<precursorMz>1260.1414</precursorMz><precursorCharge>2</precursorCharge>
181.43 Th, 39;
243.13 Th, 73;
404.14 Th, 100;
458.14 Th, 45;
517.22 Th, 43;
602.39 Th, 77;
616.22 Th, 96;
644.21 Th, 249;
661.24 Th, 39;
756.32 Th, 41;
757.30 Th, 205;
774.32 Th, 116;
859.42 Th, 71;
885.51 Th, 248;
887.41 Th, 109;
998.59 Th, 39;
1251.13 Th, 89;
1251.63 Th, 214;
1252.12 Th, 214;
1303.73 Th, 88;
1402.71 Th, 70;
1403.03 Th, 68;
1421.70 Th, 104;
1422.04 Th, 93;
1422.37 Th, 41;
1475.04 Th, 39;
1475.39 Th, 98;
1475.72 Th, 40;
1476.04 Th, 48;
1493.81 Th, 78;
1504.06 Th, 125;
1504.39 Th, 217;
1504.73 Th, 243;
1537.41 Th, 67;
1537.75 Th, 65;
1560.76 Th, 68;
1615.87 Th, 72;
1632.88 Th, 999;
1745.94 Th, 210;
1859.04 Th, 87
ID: QEC(+57.02)GWLLPTMTGFLPADVKLDK
How sure: 0.90
PTMs: carbamidomethylation on C3
Formula: C114H179N27O33S2
Calculated monoisotopic mass: 2518.2600 Da
Precursor error: +3.3 ppm
Explained intensity: 61%
Bonds covered: 7 of 21
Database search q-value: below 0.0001
Protein match: Carboxylesterase 1F (Ces1f, Q91WU0)
Location: 352-373
Species: Mus musculus
Precursor neutral mass: 2518.268 Da
Residues whose order the peaks leave open: Q1-W5, P8-M10, T11-F13, P15-D17, V18-K22
Explained peaks: internal C(+57.02)GW = 404.14 | b4-NH3 = 458.14 | internal C(+57.02)GWL = 517.22 | y5 = 602.39 | b5-NH3 = 644.21 | b5 = 661.24 | b6-H2O = 756.32 | b6-NH3 = 757.30 | b6 = 774.32 | a7 = 859.42 | y8 = 885.51 | b7 = 887.41 | y9 = 998.59 | precursor-H2O 2+ = 1251.13 | precursor-NH3 2+ = 1251.63 | y12 = 1303.73 | y15 = 1632.88 | y16 = 1745.94 | y17 = 1859.04

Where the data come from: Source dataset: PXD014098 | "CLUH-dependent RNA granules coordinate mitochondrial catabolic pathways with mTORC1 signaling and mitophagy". The sample originates from Mus musculus. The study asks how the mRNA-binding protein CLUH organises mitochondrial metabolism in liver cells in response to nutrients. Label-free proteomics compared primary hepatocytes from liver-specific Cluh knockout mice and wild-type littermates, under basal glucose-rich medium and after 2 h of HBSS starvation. Conditions of this sample: material: primary hepatocytes; genotype: liver-specific Cluh knockout. Protein cleavage by trypsin. The spectra come from Q Exactive, and fragmentation was by HCD.